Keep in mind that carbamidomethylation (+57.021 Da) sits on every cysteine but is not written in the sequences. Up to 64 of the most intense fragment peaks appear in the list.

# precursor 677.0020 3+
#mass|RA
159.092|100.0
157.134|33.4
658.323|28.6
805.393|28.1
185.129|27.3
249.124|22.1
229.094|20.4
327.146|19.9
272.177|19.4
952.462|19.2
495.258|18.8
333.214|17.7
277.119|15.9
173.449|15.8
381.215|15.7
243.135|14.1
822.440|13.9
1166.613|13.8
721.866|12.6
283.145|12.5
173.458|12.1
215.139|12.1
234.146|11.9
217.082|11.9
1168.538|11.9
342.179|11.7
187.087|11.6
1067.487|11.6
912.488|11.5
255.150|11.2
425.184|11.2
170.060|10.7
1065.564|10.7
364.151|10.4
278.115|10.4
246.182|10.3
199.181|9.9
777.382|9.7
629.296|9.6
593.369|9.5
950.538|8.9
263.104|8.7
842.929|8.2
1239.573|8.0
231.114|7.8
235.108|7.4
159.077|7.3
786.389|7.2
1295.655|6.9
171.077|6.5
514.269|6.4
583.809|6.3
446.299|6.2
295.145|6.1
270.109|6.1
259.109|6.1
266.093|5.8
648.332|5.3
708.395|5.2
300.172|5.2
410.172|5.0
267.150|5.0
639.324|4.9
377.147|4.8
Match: GTWLEFETDKNDFLSVK (confident)
Calculated monoisotopic mass: 2027.9840 Da; Mass error: +0.1 ppm; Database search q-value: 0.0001; Measured neutral mass: 2027.984 Da
Annotation: 246.182 -> y_2; 333.214 -> y_3; 446.299 -> y_4; 593.369 -> y_5; 708.395 -> y_6; 822.440 -> y_7; 950.538 -> y_8; 1065.564 -> y_9; 1166.613 -> y_10; 583.809 -> y_10²⁺; 1295.655 -> y_11; 648.332 -> y_11²⁺; 721.866 -> y_12²⁺; 786.389 -> y_13²⁺; 842.929 -> y_14²⁺; 159.077 -> b_2; 215.139 -> y_4-NH3²⁺; 639.324 -> y_11-H2O²⁺; 777.382 -> y_13-H2O²⁺; 327.146 -> b_3-H2O; 377.147 -> NDF internal; 159.092 -> Imm-W
Another precursor seems to contribute: LATDFFYNFSK, charge 2, m/z 676.83; its peaks: 185.129 -> b_2; 234.146 -> y_2; 381.215 -> y_3; 495.258 -> y_4; 658.323 -> y_5; 805.393 -> y_6; 952.462 -> y_7; 1067.487 -> y_8; 1168.538 -> y_9; 1239.573 -> y_10

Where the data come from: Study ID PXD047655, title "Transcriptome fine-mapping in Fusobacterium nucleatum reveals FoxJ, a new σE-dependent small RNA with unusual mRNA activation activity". Taxonomy: Fusobacterium nucleatum subsp. nucleatum ATCC 23726. Sample conditions: strain: ATCC 23726; material: cells; genome: NZ_CP028109.1. Digestion was done with trypsin. The peptide ions were fragmented by HCD; the mass spectrometer was Orbitrap Fusion.